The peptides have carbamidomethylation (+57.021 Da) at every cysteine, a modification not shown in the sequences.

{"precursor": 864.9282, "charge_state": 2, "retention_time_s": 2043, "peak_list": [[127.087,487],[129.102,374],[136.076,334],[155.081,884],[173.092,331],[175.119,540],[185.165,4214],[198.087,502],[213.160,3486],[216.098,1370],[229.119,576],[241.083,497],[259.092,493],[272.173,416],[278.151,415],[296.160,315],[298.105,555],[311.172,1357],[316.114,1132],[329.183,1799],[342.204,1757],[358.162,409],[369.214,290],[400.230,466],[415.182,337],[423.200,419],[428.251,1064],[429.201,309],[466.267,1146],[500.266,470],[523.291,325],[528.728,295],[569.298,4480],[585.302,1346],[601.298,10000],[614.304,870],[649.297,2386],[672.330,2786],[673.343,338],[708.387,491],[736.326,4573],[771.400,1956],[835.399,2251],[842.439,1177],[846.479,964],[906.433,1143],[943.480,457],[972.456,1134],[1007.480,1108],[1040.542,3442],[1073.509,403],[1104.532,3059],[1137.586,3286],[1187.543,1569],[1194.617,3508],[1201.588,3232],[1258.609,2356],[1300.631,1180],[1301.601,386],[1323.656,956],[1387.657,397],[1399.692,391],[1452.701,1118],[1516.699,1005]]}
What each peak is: y1 at 175.12, y3 at 423.20, y5 at 649.30, y6 at 736.33, y7 at 835.40, y8 at 906.43, y9 at 1007.48, y10 at 1104.53, y11 at 1201.59, y11^2 at 601.30, y12 at 1258.61, y13 at 1387.66, y14 at 1516.70, b2 at 213.16, b3 at 342.20, y5-CH4SO at 585.30, y6-CH4SO at 672.33, y7-CH4SO at 771.40, y8-CH4SO at 842.44, y9-CH4SO at 943.48, y10-CH4SO at 1040.54, y11-CH4SO at 1137.59, y11-CH4SO^2 at 569.30, y12-CH4SO at 1194.62, y13-CH4SO at 1323.66, y14-CH4SO at 1452.70, a2 at 185.17, GP-CO internal at 127.09, GP internal at 155.08, TA internal at 173.09, VE internal at 229.12, EE-H2O internal at 241.08, EE internal at 259.09, PPT-H2O internal at 278.15, PPT internal at 296.16, EEG-H2O internal at 298.11, EEG internal at 316.11, VEE internal at 358.16, PTAV internal at 369.21, VEEG internal at 415.18, PPTAV internal at 466.27
Match: IVEEGPPTAVSPETM[Oxidation]R
Estimated confidence: 99%
Monoisotopic mass: 1727.8400 Da; Matched intensity: 82%; Backbone bonds with an ion: 12 of 15; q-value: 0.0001; Protein match: biotin carboxylase (PANT1444_LOCUS14223, A0A7S0HS30); Residues: 75-90; Species: Phaeocystis antarctica; Observed mass: 1727.842 Da; Residues the ladder does not order: I1-V2, P12-E13, T14-M15

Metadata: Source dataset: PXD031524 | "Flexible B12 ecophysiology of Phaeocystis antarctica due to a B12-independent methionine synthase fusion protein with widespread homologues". In terms of species, the sample is from Phaeocystis antarctica. Proteins were subjected to digestion with trypsin. MS/MS acquired on Q Exactive.